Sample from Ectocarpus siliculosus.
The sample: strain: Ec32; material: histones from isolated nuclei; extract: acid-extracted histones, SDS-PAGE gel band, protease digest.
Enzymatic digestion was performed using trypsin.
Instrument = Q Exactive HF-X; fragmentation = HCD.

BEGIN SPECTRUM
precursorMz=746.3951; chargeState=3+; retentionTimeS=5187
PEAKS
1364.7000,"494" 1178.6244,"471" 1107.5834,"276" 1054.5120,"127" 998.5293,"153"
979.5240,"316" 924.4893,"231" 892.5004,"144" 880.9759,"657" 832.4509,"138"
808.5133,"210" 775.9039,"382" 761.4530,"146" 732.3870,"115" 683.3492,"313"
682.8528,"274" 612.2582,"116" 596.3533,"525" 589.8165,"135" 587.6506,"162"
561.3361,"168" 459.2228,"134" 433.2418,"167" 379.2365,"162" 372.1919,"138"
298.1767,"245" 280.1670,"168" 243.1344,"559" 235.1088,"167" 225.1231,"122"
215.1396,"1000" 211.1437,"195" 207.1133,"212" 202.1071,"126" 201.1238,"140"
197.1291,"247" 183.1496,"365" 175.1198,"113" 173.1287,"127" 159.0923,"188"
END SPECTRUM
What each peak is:
y5	433.2418
y6 +K	561.3361
y8 +SI	761.4530
y9 +M	892.5004
y10 +S	979.5240
y11 +Q	1107.5834
y12 +A	1178.6244
y12++	589.8165
y13 +W	1364.7000
y13++	682.8528
y14++ +V	732.3870
y15++ +S	775.9039
y16++ +L	832.4509
y17++ +P	880.9759
y18++ +S	924.4893
b2 +EL	243.1344
y2-NH3	201.1238
b2-H2O	225.1231
b3-H2O	372.1919
b4-H2O	459.2228
a2	215.1396
int. PL-CO	183.1496
int. FS-CO	207.1133
int. PL	211.1437
int. FS	235.1088
int. SPL-H2O	280.1670
int. SPL	298.1767
W immonium	159.0923
y13++ 13C	683.3492
Best hit: ELFSPLSVWAQSMSIKGTGAK, 99%
Mods: none
Chemical formula: C101H161N25O30S
Calculated monoisotopic mass: 2236.1562 Da
Precursor mass error: +3.3 ppm
Backbone bonds with an ion: 14 of 20
Source protein: Uncharacterized protein (Esi_0037_0130, D8LLR8)
Organism: Ectocarpus siliculosus
Precursor neutral mass: 2236.163 Da